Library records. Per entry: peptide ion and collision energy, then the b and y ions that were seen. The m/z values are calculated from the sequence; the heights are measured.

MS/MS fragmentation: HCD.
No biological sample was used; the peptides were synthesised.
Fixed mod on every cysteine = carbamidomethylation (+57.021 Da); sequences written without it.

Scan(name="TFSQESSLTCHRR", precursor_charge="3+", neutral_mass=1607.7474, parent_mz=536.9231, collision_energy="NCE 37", peaks=[(175.119, 19, "y1"), (249.123, 8, "b2"), (421.724, 1, "y6++"), (465.240, 5, "y7++"), (508.756, 24, "y8++"), (573.278, 20, "y9++"), (628.310, 5, "y4"), (637.307, 14, "y10++"), (680.823, 100, "y11++"), (754.357, 8, "y12++")])

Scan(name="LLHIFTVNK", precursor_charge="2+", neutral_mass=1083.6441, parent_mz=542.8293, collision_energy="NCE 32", peaks=[(147.113, 16, "y1"), (227.175, 5, "b2"), (261.156, 22, "y2"), (360.224, 5, "y3"), (364.234, 42, "b3"), (429.745, 100, "y7++"), (461.272, 8, "y4"), (477.318, 8, "b4"), (486.287, 15, "y8++"), (608.340, 35, "y5"), (624.387, 4, "b5"), (721.424, 32, "y6"), (725.434, 6, "b6"), (824.503, 2, "b7"), (858.483, 23, "y7"), (938.546, 2, "b8"), (971.567, 2, "y8")])

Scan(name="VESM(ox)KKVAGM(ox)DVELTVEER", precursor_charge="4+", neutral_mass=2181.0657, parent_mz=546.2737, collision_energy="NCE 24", peaks=[(175.119, 5, "y1"), (229.118, 10, "b2"), (266.640, 14, "y4++"), (304.162, 15, "y2"), (316.150, 1, "b3"), (317.164, 15, "y5++"), (365.184, 2, "b10+++"), (373.706, 8, "y6++"), (403.527, 16, "b11+++"), (433.204, 65, "y3"), (436.549, 6, "b12+++"), (463.186, 1, "b4"), (479.564, 8, "b13+++"), (517.258, 2, "b14+++"), (532.273, 69, "y4"), (545.275, 9, "y9++"), (547.273, 30, "b10++"), (550.941, 12, "b15+++"), (604.786, 60, "b11++"), (633.320, 70, "y5"), (654.320, 28, "b12++"), (718.842, 100, "b13++"), (746.404, 28, "y6"), (775.384, 40, "b14++"), (825.907, 16, "b15++"), (875.447, 25, "y7"), (1208.565, 2, "b11")])

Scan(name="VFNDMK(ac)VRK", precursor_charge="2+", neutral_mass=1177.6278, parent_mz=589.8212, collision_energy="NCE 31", peaks=[(147.113, 5, "y1"), (247.144, 24, "b2"), (303.214, 8, "y2"), (352.218, 4, "y5++"), (361.187, 3, "b3"), (402.282, 8, "y3"), (409.731, 3, "y6++"), (466.753, 34, "y7++"), (476.214, 4, "b4"), (540.287, 67, "y8++"), (572.388, 13, "y4"), (703.428, 31, "y5"), (777.360, 1, "b6"), (818.455, 30, "y6"), (932.498, 100, "y7"), (1032.530, 1, "b8"), (1079.567, 20, "y8")])

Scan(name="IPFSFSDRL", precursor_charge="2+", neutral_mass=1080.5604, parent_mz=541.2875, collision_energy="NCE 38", peaks=[(211.144, 9, "b2"), (288.203, 20, "y2"), (403.230, 2, "y3"), (475.740, 4, "b8++"), (484.745, 9, "y8++"), (490.262, 12, "y4"), (637.330, 21, "y5"), (724.362, 100, "y6"), (871.431, 83, "y7"), (950.473, 1, "b8"), (968.484, 24, "y8")])

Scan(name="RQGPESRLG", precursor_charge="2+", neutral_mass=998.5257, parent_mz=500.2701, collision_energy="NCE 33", peaks=[(189.123, 22, "y2"), (285.167, 20, "b2"), (342.188, 15, "b3"), (406.212, 83, "b7++"), (432.257, 100, "y4"), (462.754, 17, "b8++"), (568.284, 97, "b5"), (655.316, 20, "b6"), (658.352, 12, "y6"), (715.373, 82, "y7"), (843.432, 55, "y8")])

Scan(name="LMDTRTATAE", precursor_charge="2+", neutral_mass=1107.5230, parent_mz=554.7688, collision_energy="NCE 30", peaks=[(148.060, 32, "y1"), (219.098, 28, "y2"), (245.132, 14, "b2"), (320.145, 5, "y3"), (360.159, 4, "b3"), (395.200, 4, "b7++"), (445.724, 3, "b8++"), (481.242, 3, "b9++"), (617.308, 4, "b5"), (648.331, 5, "y6"), (749.379, 26, "y7"), (789.392, 16, "b7"), (864.406, 100, "y8"), (890.440, 26, "b8"), (961.477, 20, "b9"), (995.446, 27, "y9")])

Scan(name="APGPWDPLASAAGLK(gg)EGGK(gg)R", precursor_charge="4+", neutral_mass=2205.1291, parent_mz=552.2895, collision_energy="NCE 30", peaks=[(169.097, 3, "b2"), (175.119, 12, "y1"), (226.119, 2, "b3"), (405.558, 2, "y10+++"), (417.257, 5, "y2"), (434.569, 5, "y11+++"), (451.744, 36, "y6++"), (474.278, 14, "y3"), (508.286, 25, "y7++"), (509.251, 6, "b5"), (528.294, 8, "y14+++"), (531.300, 55, "y4"), (536.797, 61, "y8++"), (572.315, 100, "y9++"), (607.834, 49, "y10++"), (624.278, 82, "b6"), (651.350, 81, "y11++"), (660.342, 74, "y5"), (686.868, 86, "y12++"), (721.330, 52, "b7"), (743.410, 5, "y13++"), (791.937, 4, "y14++"), (834.414, 60, "b8"), (902.480, 40, "y6"), (905.452, 28, "b9"), (992.484, 9, "b10"), (1015.564, 8, "y7"), (1063.521, 3, "b11"), (1072.586, 20, "y8"), (1143.623, 4, "y9")])